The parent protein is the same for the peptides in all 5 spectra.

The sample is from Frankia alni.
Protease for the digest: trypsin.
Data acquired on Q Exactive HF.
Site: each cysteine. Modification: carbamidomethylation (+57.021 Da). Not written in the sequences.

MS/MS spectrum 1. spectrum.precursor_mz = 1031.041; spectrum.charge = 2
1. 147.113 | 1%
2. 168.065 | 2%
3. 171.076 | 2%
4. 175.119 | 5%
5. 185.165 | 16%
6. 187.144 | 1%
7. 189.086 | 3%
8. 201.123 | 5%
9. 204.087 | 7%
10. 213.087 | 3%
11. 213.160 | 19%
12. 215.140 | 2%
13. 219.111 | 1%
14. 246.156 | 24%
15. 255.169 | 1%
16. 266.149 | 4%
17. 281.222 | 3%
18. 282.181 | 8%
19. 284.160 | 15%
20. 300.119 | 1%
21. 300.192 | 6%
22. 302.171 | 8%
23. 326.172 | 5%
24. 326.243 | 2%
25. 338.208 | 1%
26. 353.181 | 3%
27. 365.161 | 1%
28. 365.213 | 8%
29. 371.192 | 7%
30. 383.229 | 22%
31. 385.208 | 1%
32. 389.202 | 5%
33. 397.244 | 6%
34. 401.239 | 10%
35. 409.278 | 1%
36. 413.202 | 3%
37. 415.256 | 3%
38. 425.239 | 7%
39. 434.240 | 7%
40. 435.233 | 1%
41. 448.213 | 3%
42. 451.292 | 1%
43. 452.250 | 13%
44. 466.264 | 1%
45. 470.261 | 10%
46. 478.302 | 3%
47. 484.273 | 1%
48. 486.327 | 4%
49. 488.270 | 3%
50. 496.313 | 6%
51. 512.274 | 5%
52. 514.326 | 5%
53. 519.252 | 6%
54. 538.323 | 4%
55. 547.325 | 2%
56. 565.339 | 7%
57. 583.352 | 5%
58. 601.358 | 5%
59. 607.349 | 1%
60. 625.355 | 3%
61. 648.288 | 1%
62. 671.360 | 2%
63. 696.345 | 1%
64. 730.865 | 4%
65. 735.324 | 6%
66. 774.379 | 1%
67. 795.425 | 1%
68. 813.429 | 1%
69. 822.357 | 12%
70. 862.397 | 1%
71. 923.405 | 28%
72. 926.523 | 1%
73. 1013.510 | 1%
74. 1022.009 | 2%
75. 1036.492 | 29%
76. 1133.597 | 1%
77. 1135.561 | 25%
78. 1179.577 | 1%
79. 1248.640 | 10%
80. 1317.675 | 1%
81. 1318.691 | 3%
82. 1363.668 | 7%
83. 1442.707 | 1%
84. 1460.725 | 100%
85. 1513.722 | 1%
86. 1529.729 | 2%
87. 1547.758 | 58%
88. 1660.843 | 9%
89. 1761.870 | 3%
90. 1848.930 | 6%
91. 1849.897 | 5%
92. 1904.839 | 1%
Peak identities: 175.119 -> y1+ +R; 246.156 -> y2+ +A; 448.213 -> y4+ +SD; 519.252 -> y5+ +A; 648.288 -> y6+ +E; 735.324 -> y7+ +S; 822.357 -> y8+ +S; 923.405 -> y9+ +T; 1036.492 -> y10+ +I; 1135.561 -> y11+ +V; 1248.640 -> y12+ +I; 1363.668 -> y13+ +D; 1460.725 -> y14+ +P; 730.865 -> y14++; 1547.758 -> y15+ +S; 774.379 -> y15++; 1660.843 -> y16+ +L; 1761.870 -> y17+ +T; 1848.930 -> y18+ +S; 213.160 -> b2+ +VI; 300.192 -> b3+ +S; 401.239 -> b4+ +T; 514.326 -> b5+ +L; 601.358 -> b6+ +S; 813.429 -> b8+ +PD; 926.523 -> b9+ +I; 1442.707 -> y14-H2O+; 1529.729 -> y15-H2O+; 282.181 -> b3-H2O+; 383.229 -> b4-H2O+; 496.313 -> b5-H2O+; 583.352 -> b6-H2O+; 795.425 -> b8-H2O+; 185.165 -> a2+; 486.327 -> a5+; 171.076 -> internal ST-H2O; 187.144 -> internal TL-CO; 189.086 -> internal ST; 201.123 -> internal IS; 213.087 -> internal PD; 215.140 -> internal TL; 284.160 -> internal IST-H2O; 300.119 -> internal SPD; 302.171 -> internal IST; 326.172 -> internal PDI; 326.243 -> internal IVI; 389.202 -> internal STLS; 413.202 -> internal LSPD; 415.256 -> internal ISTL; 425.239 -> internal PDIV; 538.323 -> internal PDIVI
Plausible peptides:
1. VISTLSPDIVITSSEASDAR [very strong]

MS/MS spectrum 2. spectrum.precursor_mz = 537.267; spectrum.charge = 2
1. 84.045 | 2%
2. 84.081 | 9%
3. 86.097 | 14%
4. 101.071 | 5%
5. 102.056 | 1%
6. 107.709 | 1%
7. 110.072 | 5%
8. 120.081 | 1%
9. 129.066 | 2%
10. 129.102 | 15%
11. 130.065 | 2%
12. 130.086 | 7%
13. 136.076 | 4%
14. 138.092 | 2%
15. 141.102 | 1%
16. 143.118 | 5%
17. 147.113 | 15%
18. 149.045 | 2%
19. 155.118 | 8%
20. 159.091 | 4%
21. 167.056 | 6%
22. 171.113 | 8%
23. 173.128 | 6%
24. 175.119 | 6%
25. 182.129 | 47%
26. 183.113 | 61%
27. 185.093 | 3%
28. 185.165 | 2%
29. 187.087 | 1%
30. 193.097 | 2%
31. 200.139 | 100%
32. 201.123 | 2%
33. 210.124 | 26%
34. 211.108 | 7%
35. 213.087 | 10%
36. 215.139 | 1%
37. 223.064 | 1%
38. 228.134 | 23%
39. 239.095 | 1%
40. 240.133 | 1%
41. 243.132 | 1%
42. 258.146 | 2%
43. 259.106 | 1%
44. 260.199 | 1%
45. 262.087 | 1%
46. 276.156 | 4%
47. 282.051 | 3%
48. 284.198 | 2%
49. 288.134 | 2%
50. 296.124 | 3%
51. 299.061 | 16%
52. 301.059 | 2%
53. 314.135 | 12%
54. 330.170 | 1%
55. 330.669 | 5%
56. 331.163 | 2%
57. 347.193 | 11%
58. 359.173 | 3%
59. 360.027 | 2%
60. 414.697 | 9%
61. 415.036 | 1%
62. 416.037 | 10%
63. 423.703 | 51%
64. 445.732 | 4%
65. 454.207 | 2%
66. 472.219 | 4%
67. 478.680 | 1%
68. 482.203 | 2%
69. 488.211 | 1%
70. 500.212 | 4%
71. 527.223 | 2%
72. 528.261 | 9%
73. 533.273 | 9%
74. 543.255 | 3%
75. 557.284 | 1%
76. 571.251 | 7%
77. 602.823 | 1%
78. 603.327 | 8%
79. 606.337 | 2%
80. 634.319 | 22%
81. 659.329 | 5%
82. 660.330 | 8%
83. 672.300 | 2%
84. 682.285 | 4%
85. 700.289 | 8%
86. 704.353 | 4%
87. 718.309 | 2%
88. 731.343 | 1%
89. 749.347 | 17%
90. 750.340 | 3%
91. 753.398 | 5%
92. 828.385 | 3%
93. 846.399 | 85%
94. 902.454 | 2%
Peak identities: 147.113 -> y1+ +K; 276.156 -> y2+ +E; 347.193 -> y3+ +A; 533.273 -> y4+ +W; 634.319 -> y5+ +T; 749.347 -> y6+ +D; 846.399 -> y7+ +P; 423.703 -> y7++; 228.134 -> b2+ +QV; 129.102 -> y1-H2O+; 130.086 -> y1-NH3+; 258.146 -> y2-H2O+; 330.170 -> y3-NH3+; 828.385 -> y7-H2O+; 414.697 -> y7-H2O++; 210.124 -> b2-H2O+; 211.108 -> b2-NH3+; 101.071 -> a1+; 200.139 -> a2+; 528.261 -> p-H2O++; 185.093 -> internal PD-CO; 213.087 -> internal PD; 288.134 -> internal TW; 296.124 -> internal PDT-H2O; 314.135 -> internal PDT; 359.173 -> internal TWA; 488.211 -> internal TWAE; 500.212 -> internal PDTW; 571.251 -> internal PDTWA; 700.289 -> internal PDTWAE; 84.045 -> imm(E-H2O); 84.081 -> imm(K-NH3); 102.056 -> imm(E); 159.091 -> imm(W)
Plausible peptides:
1. QVPDTWAEK [very strong]

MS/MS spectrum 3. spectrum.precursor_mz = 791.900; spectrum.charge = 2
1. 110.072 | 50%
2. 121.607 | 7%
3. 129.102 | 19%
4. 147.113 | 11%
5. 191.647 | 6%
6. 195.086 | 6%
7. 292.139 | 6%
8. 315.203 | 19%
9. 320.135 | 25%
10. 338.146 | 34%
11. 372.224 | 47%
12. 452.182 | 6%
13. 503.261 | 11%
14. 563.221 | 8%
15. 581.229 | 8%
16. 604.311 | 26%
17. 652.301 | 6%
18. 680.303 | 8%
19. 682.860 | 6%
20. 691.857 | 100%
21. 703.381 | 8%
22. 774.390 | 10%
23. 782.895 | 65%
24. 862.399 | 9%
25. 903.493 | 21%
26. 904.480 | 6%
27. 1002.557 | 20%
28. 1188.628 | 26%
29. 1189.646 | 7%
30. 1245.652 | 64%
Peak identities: 147.113 -> y1+ +K; 315.203 -> y3+ +PA; 372.224 -> y4+ +G; 503.261 -> y5+ +M; 604.311 -> y6+ +T; 703.381 -> y7+ +V; 903.493 -> y9+ +TV; 1002.557 -> y10+ +V; 1188.628 -> y12+ +GE; 1245.652 -> y13+ +G; 691.857 -> y14++ +H; 338.146 -> b3+ +EAH; 452.182 -> b5+ +GG; 581.229 -> b6+ +E; 680.303 -> b7+ +V; 129.102 -> y1-H2O+; 682.860 -> y14-H2O++; 320.135 -> b3-H2O+; 563.221 -> b6-H2O+; 862.399 -> b9-H2O+; 652.301 -> a7+; 782.895 -> p-H2O++; 195.086 -> internal HG; 110.072 -> imm(H)
Plausible peptides:
1. EAHGGEVTVVTMGPAK [very strong]

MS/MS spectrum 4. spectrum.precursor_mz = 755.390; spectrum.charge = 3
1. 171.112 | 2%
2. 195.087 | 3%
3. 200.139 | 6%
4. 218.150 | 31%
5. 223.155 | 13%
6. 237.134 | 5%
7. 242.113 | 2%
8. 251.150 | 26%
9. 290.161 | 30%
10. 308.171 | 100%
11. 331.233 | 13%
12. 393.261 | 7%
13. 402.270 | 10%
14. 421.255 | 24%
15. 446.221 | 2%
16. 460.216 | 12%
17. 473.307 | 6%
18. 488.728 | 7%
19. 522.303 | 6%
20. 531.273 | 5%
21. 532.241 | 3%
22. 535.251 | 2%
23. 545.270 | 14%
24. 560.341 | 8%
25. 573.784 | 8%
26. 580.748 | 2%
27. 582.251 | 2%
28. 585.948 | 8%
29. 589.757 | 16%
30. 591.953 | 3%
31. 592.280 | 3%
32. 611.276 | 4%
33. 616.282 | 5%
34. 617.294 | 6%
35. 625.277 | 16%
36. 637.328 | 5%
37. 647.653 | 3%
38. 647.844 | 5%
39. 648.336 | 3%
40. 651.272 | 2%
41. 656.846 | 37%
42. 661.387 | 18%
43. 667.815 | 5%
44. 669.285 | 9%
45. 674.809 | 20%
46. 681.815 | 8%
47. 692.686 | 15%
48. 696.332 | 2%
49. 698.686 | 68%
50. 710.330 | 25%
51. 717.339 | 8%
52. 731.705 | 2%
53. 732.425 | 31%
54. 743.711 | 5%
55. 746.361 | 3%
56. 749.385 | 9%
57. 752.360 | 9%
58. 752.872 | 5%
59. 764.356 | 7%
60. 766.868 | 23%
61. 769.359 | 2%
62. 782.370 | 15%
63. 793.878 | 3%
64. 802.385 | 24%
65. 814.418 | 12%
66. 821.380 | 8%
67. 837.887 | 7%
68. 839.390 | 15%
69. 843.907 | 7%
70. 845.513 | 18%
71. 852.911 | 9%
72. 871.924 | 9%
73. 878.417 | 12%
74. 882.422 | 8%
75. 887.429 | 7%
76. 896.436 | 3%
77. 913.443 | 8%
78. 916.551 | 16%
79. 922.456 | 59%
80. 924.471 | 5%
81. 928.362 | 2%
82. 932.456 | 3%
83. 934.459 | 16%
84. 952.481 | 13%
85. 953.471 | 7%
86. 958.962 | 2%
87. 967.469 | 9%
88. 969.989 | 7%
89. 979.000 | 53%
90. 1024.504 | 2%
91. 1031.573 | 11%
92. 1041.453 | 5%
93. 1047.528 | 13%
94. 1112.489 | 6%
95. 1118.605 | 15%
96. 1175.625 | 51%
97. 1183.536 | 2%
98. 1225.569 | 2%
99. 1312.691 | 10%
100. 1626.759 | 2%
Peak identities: 218.150 -> y2+ +AK; 331.233 -> y3+ +L; 402.270 -> y4+ +A; 473.307 -> y5+ +A; 560.341 -> y6+ +S; 661.387 -> y7+ +T; 732.425 -> y8+ +A; 845.513 -> y9+ +L; 916.551 -> y10+ +A; 1031.573 -> y11+ +D; 1118.605 -> y12+ +S; 1175.625 -> y13+ +G; 1312.691 -> y14+ +H; 656.846 -> y14++; 814.418 -> y17++ +DSL; 871.924 -> y18++ +D; 922.456 -> y19++ +T; 979.000 -> y20++ +L; 1047.528 -> y21++ +H; 698.686 -> y21+++; 731.705 -> y22+++ +V; 171.112 -> b2+ +AV; 308.171 -> b3+ +H; 421.255 -> b4+ +L; 522.303 -> b5+ +T; 637.328 -> b6+ +D; 752.360 -> b7+ +D; 839.390 -> b8+ +S; 952.481 -> b9+ +L; 545.270 -> b10++ +H; 573.784 -> b11++ +G; 617.294 -> b12++ +S; 674.809 -> b13++ +D; 710.330 -> b14++ +A; 766.868 -> b15++ +L; 802.385 -> b16++ +A; 852.911 -> b17++ +T; 896.436 -> b18++ +S; 967.469 -> b20++ +AA; 200.139 -> y2-H2O+; 647.844 -> y14-H2O++; 648.336 -> y14-NH3++; 913.443 -> y19-H2O++; 969.989 -> y20-H2O++; 290.161 -> b3-H2O+; 821.380 -> b8-H2O+; 934.459 -> b9-H2O+; 843.907 -> b17-H2O++; 887.429 -> b18-H2O++; 393.261 -> a4+; 749.385 -> p-H2O+++; 195.087 -> internal HG; 223.155 -> internal HL-CO; 237.134 -> internal VH; 251.150 -> internal HL
Plausible peptides:
1. AVHLTDDSLHGSDALATSAALAK [very strong]

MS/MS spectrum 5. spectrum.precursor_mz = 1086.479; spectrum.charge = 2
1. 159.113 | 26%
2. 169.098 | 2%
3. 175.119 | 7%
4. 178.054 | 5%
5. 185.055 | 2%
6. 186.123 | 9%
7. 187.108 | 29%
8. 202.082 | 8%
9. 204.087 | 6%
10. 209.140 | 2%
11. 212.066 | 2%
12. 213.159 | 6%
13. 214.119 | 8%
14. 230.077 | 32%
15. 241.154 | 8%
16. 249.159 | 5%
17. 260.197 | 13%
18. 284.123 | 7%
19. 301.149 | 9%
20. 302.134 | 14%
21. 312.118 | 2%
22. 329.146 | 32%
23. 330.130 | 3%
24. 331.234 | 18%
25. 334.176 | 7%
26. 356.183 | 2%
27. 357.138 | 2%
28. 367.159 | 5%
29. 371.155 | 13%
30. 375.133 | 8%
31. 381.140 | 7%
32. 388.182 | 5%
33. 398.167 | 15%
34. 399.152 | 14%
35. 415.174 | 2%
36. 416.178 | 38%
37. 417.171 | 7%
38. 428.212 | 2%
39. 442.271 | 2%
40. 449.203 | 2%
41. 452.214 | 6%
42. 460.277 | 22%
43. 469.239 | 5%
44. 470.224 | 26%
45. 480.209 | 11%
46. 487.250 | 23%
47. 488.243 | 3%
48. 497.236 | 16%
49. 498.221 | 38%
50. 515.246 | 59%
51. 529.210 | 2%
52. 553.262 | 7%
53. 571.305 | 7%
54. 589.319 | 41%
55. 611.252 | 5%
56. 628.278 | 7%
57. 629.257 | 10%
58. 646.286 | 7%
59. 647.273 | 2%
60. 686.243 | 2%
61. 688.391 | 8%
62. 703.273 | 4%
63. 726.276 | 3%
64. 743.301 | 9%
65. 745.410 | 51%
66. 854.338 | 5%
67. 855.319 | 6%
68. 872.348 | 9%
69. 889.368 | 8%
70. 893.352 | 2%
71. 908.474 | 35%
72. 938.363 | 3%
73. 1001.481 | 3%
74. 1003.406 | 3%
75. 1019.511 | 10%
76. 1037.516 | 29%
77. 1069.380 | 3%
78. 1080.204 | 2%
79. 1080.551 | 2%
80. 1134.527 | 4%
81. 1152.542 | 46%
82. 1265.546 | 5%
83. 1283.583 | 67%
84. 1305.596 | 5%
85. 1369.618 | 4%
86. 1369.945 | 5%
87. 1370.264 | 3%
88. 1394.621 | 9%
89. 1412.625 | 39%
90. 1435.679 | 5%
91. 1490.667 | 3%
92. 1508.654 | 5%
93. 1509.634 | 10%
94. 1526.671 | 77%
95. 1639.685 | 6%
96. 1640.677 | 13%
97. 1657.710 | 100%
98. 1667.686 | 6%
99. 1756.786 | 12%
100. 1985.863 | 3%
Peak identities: 260.197 -> y2+ +LK; 331.234 -> y3+ +A; 460.277 -> y4+ +E; 589.319 -> y5+ +E; 688.391 -> y6+ +V; 745.410 -> y7+ +G; 908.474 -> y8+ +Y; 1037.516 -> y9+ +E; 1152.542 -> y10+ +D; 1283.583 -> y11+ +M; 1412.625 -> y12+ +E; 1526.671 -> y13+ +N; 1657.710 -> y14+ +M; 1756.786 -> y15+ +V; 1985.863 -> y17+ +DN; 187.108 -> b2+ +SV; 302.134 -> b3+ +D; 416.178 -> b4+ +N; 515.246 -> b5+ +V; 646.286 -> b6+ +M; 889.368 -> b8+ +NE; 442.271 -> y4-H2O+; 571.305 -> y5-H2O+; 1019.511 -> y9-H2O+; 1134.527 -> y10-H2O+; 1394.621 -> y12-H2O+; 1508.654 -> y13-H2O+; 1509.634 -> y13-NH3+; 1639.685 -> y14-H2O+; 1640.677 -> y14-NH3+; 169.098 -> b2-H2O+; 284.123 -> b3-H2O+; 398.167 -> b4-H2O+; 399.152 -> b4-NH3+; 497.236 -> b5-H2O+; 498.221 -> b5-NH3+; 628.278 -> b6-H2O+; 629.257 -> b6-NH3+; 743.301 -> b7-NH3+; 872.348 -> b8-NH3+; 159.113 -> a2+; 388.182 -> a4+; 487.250 -> a5+; 186.123 -> internal NV-CO; 202.082 -> internal DN-CO; 214.119 -> internal NV; 230.077 -> internal DN; 312.118 -> internal EEA-H2O; 329.146 -> internal VDN; 330.130 -> internal EEA; 375.133 -> internal MNE; 428.212 -> internal VDNV; 449.203 -> internal EYGV
Plausible peptides:
1. SVDNVMNEMDEYGVEEALK [very strong]

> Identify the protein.
Electron transfer flavoprotein subunit beta (fixA, Q0RDG6).

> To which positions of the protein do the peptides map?
QVPDTWAEK (9-17), SVDNVMNEMDEYGVEEALK (30-48), EAHGGEVTVVTMGPAK (51-66), AVHLTDDSLHGSDALATSAALAK (82-104), VISTLSPDIVITSSEASDAR (105-124).

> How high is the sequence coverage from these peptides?
Of the 261 residues in the protein, the peptides cover 87, or 33%.